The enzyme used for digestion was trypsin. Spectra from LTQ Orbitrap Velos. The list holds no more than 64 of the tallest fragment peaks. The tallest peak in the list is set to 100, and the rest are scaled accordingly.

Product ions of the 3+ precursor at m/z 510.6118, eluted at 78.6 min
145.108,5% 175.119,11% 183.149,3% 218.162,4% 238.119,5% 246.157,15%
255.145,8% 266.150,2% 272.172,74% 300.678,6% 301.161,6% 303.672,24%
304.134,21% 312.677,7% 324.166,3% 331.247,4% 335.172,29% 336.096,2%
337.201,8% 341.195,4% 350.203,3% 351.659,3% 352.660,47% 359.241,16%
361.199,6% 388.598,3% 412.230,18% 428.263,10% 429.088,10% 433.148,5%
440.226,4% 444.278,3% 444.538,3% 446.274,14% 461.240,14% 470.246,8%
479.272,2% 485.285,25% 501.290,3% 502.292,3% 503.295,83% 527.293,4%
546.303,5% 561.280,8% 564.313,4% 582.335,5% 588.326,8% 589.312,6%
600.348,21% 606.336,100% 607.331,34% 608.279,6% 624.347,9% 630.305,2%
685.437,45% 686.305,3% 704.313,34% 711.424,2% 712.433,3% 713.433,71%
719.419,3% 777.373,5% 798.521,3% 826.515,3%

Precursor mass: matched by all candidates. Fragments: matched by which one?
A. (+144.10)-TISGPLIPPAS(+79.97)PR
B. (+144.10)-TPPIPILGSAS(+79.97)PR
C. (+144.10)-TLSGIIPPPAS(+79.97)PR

A fits best.

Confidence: very strong
Matched peaks: 175.119 -> y1; 272.172 -> y2; 304.134 -> y5++; 704.313 -> y6; 352.660 -> y6++; 246.157 -> b1; 359.241 -> b2; 446.274 -> b3; 503.295 -> b4; 600.348 -> b5; 713.433 -> b6; 826.515 -> b7; 255.145 -> y2-NH3; 341.195 -> y3-H3PO4; 412.230 -> y4-H3PO4; 606.336 -> y6-H3PO4; 686.305 -> y6-H2O; 303.672 -> y6-H3PO4++; 719.419 -> y7-H3PO4; 428.263 -> b3-H2O; 485.285 -> b4-H2O; 582.335 -> b5-H2O; 218.162 -> a1; 331.247 -> a2; 685.437 -> a6; 798.521 -> a7; 266.150 -> PPA internal; 336.096 -> PAS(+79.97) internal; 433.148 -> PPAS(+79.97) internal; 145.108 -> whole tag; 607.331 -> y6-H3PO4 iso1